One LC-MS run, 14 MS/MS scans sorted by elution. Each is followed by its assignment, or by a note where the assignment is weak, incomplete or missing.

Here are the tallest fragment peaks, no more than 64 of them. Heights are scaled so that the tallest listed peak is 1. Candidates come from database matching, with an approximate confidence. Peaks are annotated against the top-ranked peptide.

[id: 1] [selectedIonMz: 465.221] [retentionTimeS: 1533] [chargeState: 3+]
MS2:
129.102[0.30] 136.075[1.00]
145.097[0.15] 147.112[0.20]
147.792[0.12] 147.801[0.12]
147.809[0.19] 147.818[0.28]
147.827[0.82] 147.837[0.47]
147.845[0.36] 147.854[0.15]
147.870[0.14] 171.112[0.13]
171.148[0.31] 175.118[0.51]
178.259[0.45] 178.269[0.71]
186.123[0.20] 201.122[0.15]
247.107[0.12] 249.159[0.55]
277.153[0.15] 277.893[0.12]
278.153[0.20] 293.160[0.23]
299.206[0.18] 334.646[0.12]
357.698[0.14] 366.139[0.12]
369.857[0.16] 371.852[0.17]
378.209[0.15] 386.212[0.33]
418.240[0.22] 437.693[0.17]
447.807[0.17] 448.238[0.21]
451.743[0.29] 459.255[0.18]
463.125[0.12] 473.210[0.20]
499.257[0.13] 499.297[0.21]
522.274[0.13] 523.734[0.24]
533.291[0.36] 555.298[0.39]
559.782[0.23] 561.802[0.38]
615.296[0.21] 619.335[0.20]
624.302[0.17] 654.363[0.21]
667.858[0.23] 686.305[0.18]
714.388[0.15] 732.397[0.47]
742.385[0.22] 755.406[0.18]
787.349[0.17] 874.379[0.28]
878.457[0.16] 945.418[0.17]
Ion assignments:
mz,ion
175.118,y1 +R
686.305,y5
787.349,y6 +T
874.379,y7 +S
437.693,y7++
945.418,y8 +A
473.210,y8++
523.734,y9++ +T
277.153,b2 +YL
334.646,y5-H2O++
249.159,a2
136.075,Imm-Y
Candidates:
- YLATASTMDH(cam)AR | 45%
- YLATASTM(cam)DHAR | 20%
- YLATASTMD(cam)HAR | 5%
Localization is not certain.

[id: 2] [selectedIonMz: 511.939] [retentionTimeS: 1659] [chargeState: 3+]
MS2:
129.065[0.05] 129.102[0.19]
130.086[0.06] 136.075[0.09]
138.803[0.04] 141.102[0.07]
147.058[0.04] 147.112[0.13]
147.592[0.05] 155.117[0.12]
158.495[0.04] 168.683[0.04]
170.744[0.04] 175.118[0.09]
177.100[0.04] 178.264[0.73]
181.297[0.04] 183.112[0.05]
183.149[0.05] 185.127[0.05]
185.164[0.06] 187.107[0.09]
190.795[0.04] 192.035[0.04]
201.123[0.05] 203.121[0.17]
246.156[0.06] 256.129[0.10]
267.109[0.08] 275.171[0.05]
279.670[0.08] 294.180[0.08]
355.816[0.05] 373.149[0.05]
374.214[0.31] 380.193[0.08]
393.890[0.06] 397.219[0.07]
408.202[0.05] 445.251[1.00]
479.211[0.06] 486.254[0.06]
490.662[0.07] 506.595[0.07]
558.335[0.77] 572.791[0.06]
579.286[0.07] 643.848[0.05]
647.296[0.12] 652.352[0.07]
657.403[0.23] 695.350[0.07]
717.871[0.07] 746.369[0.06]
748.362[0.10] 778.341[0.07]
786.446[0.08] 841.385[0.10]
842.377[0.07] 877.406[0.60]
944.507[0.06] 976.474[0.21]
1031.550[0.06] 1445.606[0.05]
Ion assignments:
mz,ion
175.118,y1 +R
246.156,y2 +A
374.214,y3 +Q
445.251,y4 +A
558.335,y5 +I
279.670,y5++
657.403,y6 +V
786.446,y7 +E
944.507,y9 +SA
1031.550,y10 +S
652.352,y12++ +SK(cam)
717.871,y13++ +M
748.362,b7
877.406,b8 +E
976.474,b9 +V
203.121,a2
185.127,internal IA
Candidates:
- VMSK(cam)SSAEVIAQAR | 70%

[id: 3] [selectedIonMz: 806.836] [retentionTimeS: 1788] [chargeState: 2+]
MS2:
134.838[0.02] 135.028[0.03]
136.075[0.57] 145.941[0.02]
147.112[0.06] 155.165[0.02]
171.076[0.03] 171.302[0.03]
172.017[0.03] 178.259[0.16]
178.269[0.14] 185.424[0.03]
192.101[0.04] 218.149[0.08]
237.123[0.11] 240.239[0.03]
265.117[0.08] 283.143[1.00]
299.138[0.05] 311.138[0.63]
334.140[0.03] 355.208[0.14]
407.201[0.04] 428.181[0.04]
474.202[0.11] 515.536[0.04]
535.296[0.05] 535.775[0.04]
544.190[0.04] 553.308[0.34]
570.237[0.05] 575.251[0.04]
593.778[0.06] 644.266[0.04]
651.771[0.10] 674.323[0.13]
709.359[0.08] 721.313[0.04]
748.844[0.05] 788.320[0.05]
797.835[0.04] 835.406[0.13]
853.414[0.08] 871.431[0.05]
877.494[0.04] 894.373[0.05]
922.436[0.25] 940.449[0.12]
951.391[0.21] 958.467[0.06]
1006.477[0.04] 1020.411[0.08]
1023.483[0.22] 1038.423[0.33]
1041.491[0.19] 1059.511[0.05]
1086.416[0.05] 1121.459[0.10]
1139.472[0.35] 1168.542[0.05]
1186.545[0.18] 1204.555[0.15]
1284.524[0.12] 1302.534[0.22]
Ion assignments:
mz,ion
147.112,y1 +K
218.149,y2 +A
355.208,y3 +H
553.308,y5 +PT
894.373,y8 +SSS(ph)
951.391,y9 +G
1038.423,y10 +S
1139.472,y11 +T
570.237,y11++
1302.534,y12 +Y
651.771,y12++
311.138,b2 +FY
474.202,b3 +Y
575.251,b4 +T
535.296,y5-H2O
709.359,y7-H3PO4
853.414,y9-H3PO4
940.449,y10-H3PO4
1020.411,y10-H2O
1041.491,y11-H3PO4
1121.459,y11-H2O
1204.555,y12-H3PO4
1284.524,y12-H2O
644.266,b5-H2O
788.320,b7-H2O
283.143,a2
797.835,precursor-H2O++
237.123,internal YT-CO
265.117,internal YT
407.201,internal PTHA
428.181,internal YYT
136.075,Imm-Y
Candidates:
- FYYTSGSSS(ph)PTHAK | 85%
- FYYTSGSS(ph)SPTHAK | 5%
- FYYTSGS(ph)SSPTHAK | 5%
Localization is not certain.

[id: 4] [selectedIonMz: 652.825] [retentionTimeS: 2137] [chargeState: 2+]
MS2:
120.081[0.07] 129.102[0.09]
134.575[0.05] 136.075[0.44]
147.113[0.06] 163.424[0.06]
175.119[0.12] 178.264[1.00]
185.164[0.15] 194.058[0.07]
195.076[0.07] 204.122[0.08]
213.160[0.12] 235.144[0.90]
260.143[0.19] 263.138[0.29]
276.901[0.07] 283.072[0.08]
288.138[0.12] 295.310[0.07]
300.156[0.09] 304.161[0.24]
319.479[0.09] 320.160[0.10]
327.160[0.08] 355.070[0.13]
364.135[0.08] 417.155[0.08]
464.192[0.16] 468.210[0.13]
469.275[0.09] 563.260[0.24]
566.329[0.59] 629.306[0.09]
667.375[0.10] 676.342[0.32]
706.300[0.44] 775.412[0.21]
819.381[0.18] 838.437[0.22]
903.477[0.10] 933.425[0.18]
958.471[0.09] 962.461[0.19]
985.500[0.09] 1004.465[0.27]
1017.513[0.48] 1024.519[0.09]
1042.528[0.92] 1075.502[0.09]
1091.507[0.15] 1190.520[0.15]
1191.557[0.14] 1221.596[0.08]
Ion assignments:
mz,ion
175.119,y1 +R
304.161,y2 +E
464.192,y3 +C(cam)
563.260,y4 +V
676.342,y5 +L
775.412,y6 +V
903.477,y7 +Q
1017.513,y8 +N
1191.557,y9 +C(pam)
288.138,b2 +IC(pam)
629.306,b5 +NQV
260.143,a2
417.155,internal C(pam)NQ
Candidates:
- IC(pam)NQVLVC(cam)ER | 90%

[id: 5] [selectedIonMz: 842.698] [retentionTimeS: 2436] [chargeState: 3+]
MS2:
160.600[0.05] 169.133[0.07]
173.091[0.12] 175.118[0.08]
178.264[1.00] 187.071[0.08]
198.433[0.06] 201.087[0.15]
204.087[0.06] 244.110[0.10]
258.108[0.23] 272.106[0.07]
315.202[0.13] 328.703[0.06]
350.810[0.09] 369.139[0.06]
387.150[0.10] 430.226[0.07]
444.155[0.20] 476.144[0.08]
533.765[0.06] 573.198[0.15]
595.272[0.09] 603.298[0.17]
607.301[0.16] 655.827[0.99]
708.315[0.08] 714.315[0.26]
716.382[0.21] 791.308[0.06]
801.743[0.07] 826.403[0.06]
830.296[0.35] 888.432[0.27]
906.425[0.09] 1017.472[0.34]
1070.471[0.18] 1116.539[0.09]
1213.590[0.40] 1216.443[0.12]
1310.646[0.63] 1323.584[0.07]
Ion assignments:
mz,ion
175.118,y1 +R
603.298,y4 +HYQ
716.382,y5 +I
888.432,y7 +GD
1017.472,y8 +E
1116.539,y9 +V
1213.590,y10 +P
607.301,y10++
1310.646,y11 +P
655.827,y11++
1070.471,y19++
201.087,b2 +AE
258.108,b3 +G
387.150,b4 +E
830.296,b8
1216.443,b12
369.139,b4-H2O
173.091,a2
187.071,internal EG
244.110,internal PC(pam)-CO
272.106,internal PC(pam)
444.155,internal PC(pam)GD
476.144,internal C(pam)GDE
573.198,internal PC(pam)GDE
595.272,internal PPVEGD
Candidates:
- AEGEPC(pam)GDEGAEPPVEGDIHYQR | 70%

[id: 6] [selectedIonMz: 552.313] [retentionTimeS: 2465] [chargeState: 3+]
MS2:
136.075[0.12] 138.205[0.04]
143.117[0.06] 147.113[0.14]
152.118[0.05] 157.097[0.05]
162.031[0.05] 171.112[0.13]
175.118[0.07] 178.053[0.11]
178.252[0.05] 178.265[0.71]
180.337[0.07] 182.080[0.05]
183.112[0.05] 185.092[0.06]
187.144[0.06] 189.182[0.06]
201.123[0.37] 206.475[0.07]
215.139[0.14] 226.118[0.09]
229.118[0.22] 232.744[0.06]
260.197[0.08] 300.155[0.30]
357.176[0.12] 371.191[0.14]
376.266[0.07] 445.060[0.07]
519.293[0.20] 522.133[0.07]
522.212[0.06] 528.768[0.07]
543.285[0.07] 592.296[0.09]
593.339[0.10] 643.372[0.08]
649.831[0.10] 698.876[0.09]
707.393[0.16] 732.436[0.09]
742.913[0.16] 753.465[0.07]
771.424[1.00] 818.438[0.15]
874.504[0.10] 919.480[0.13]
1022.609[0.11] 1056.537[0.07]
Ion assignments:
mz,ion
147.113,y1 +K
260.197,y2 +I
1022.609,y8
593.339,y9++ +Y
707.393,y11++ +EV
742.913,y12++ +A
771.424,y13++ +G
171.112,b2 +IG
371.191,b4 +AE
698.876,y11-NH3++
143.117,a2
300.155,internal AEV
357.176,internal GAEV
136.075,Imm-Y
Candidates:
- IGAEVYH(cam)NLKNVIK | 40%
- IGAEVYHNLK(cam)NVIK | 30%
Localization is not certain.

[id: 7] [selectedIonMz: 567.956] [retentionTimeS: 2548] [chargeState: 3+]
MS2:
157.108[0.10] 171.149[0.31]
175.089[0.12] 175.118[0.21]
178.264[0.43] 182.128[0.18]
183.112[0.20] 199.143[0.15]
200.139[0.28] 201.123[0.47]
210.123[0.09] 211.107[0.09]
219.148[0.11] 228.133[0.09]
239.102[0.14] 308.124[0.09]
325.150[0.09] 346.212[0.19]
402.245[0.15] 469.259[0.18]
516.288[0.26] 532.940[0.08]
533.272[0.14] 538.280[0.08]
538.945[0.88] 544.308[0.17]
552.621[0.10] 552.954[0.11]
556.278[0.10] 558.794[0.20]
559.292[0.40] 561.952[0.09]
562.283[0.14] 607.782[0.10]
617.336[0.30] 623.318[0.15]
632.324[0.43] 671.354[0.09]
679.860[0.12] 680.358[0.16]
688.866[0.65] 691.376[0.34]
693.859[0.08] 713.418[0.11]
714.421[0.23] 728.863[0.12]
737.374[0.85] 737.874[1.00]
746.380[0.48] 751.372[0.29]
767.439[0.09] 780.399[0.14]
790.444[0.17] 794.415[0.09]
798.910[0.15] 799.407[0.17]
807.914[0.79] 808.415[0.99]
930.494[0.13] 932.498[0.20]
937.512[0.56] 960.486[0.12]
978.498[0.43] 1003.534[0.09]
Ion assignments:
mz,ion
175.118,y1 +R
402.245,y3 +LN
516.288,y4 +N
617.336,y5 +T
780.399,y6 +Y
978.498,y8 +PT
632.324,y10++ +ER
688.866,y11++ +I
746.380,y12++ +D
211.107,b2 +N(-nh3)L
157.108,y1-H2O
960.486,y8-H2O
558.794,y9-H2O++
559.292,y9-NH3++
623.318,y10-H2O++
679.860,y11-H2O++
680.358,y11-NH3++
737.374,y12-H2O++
794.415,y13-NH3++
308.124,b3-H2O
183.112,a2
561.952,precursor-H2O+++
562.283,precursor-NH3+++
200.139,internal NL-CO
228.133,internal NL
737.874,y12-H2O++ iso1
Candidates:
- N(-nh3)LDIERPTYTNLNR | 60%

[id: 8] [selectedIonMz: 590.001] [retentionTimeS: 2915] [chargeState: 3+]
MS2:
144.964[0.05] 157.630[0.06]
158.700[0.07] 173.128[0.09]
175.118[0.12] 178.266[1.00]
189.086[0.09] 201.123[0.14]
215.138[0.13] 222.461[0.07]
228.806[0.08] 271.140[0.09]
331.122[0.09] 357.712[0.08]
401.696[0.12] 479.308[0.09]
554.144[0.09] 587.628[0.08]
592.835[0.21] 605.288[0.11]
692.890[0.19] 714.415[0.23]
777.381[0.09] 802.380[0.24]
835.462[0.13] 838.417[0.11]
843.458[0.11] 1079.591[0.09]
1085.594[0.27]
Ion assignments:
mz,ion
175.118,y1 +R
714.415,y6
357.712,y6++
843.458,y7 +E
1085.594,y9 +GK(cam)
592.835,y10++ +V
692.890,y12++ +TV
271.140,b3 +VGN
Candidates:
- VGNLTVVGK(cam)EPESILR | 40%

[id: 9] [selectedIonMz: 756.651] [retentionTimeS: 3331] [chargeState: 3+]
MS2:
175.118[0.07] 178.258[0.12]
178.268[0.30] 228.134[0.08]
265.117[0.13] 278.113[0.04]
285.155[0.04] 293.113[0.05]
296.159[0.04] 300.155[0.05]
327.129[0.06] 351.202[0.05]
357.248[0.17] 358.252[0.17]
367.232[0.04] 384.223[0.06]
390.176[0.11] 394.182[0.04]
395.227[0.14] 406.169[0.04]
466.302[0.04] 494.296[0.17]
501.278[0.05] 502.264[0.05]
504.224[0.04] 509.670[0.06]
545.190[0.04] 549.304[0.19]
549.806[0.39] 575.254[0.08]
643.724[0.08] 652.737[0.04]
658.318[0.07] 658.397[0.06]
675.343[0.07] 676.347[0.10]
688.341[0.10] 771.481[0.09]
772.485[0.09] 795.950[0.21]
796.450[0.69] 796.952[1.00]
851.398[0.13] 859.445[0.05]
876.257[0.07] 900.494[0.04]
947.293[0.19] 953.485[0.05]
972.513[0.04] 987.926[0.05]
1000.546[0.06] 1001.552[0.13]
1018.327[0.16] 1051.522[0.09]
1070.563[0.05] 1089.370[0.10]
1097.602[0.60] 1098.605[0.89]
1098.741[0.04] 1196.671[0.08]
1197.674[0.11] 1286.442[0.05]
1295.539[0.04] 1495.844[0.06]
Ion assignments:
mz,ion
390.176,y3 +HAY
504.224,y4 +N
575.254,y5 +A
688.341,y6 +I
851.398,y7 +Y
1051.522,y9 +SL
293.113,b2 +YE
876.257,b9
947.293,b10 +A
1018.327,b11 +A
1089.370,b12 +A
1286.442,b14-H2O
265.117,a2
Candidates:
- YEGSGEDGGAAAQSLYIANHAY, carrying an aluminium ion in place of three protons (+23.958 Da) at an undetermined site | 90%

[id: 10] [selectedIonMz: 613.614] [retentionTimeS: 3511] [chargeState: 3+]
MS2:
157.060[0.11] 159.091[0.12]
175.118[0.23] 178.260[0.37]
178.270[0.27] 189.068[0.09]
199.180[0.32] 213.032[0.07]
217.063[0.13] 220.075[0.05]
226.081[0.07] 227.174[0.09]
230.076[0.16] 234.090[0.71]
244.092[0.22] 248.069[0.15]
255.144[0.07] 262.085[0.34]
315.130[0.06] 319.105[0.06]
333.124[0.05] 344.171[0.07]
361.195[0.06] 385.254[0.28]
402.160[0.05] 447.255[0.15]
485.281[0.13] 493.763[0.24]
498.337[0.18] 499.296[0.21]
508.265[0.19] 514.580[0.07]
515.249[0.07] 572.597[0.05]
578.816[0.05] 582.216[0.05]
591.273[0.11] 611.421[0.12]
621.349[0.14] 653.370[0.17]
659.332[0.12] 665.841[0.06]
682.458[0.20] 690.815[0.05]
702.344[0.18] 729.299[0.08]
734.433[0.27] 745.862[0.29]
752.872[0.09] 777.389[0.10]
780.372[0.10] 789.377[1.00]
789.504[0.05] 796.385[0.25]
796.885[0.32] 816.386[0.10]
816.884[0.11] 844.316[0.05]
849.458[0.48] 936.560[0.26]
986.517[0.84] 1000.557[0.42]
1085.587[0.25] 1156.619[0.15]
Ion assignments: none
Candidates: no reliable match

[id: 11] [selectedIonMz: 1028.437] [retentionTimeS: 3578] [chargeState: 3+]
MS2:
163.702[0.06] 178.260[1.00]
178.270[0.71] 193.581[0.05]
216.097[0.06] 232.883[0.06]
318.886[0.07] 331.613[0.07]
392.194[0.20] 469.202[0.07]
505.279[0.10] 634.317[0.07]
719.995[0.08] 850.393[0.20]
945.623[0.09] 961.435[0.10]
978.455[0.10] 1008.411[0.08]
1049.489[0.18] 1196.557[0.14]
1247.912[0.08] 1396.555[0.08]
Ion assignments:
mz,ion
392.194,y3 +C(pam)AK
505.279,y4 +L
634.317,y5 +E
850.393,y7 +SE
978.455,y8 +Q
1049.489,y9 +A
1196.557,y10 +F
469.202,b5-H2O
Candidates:
- EGTQASEGYFSQSQEEEFAQSEELC(pam)AK | 40%

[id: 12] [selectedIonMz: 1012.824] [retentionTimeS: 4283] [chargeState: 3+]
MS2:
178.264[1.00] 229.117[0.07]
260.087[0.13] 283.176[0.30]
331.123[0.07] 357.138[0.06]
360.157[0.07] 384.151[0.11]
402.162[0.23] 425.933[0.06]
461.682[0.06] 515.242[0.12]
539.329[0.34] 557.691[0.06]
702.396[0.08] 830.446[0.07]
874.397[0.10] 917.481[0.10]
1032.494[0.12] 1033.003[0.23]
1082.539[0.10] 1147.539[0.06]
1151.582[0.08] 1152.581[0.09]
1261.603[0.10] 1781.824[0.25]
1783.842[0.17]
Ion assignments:
mz,ion
539.329,y5
702.396,y6 +Y
830.446,y7 +Q
917.481,y8 +S
1151.582,y10 +SF
1781.824,y15
1032.494,y18++ +PGK
1147.539,y20++ +MV
1261.603,y22++ +VE
260.087,b3 +SGD
331.123,b4 +A
402.162,b5 +A
515.242,b6 +I
874.397,b9 +VEM
384.151,b5-H2O
229.117,internal VE
283.176,internal PGK
360.157,internal VEM
1033.003,y18++ iso1
1152.581,y10 iso1
Candidates:
- SGDAAIVEMVPGKPMC(cam)VE(me)SFSQYPPLGR | 35%

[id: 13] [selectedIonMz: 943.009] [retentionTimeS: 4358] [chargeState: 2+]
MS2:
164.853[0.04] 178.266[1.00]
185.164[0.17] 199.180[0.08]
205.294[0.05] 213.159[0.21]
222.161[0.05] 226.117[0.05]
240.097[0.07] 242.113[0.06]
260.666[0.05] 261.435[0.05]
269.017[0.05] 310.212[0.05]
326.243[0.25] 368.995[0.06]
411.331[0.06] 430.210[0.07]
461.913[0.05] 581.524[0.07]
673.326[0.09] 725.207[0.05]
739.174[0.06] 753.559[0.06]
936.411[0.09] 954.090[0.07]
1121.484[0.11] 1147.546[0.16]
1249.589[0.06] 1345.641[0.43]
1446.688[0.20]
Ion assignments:
mz,ion
1147.546,y9
1345.641,y11 +PT
673.326,y11++
1446.688,y12 +T
213.159,b2 +VI
326.243,b3 +L
185.164,a2
Candidates:
- VILITPTPLC(cam)E(me)TAWEK | 20%
- VILITPTPLC(cam)ETAWE(me)K | 20%
Localization is not certain.

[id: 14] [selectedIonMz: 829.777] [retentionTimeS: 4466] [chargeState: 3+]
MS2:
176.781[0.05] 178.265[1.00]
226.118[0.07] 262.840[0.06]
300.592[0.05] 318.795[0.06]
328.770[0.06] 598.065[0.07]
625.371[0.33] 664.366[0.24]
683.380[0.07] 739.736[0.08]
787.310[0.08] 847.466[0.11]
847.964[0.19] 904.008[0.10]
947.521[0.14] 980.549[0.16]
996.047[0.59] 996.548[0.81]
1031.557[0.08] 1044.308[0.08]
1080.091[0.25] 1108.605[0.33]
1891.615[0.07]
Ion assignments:
mz,ion
980.549,y9
625.371,y11++ +LR
847.466,y15++
904.008,y16++ +L
947.521,y17++ +S
996.047,y18++ +P
1031.557,y19++ +A
1080.091,y20++ +P
1108.605,y21++ +G
226.118,internal GPA
847.964,y15++ iso1
996.548,y18++ iso1
Candidates:
- N(deam)GVGPAPSLSELDLRPPSPINLSR | 90%

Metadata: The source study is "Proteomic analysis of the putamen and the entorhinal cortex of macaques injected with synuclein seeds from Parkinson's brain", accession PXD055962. Sample details: organism: Papio (baboon). Proteins were subjected to digestion with trypsin. Run on Orbitrap Fusion Lumos, fragmented with HCD.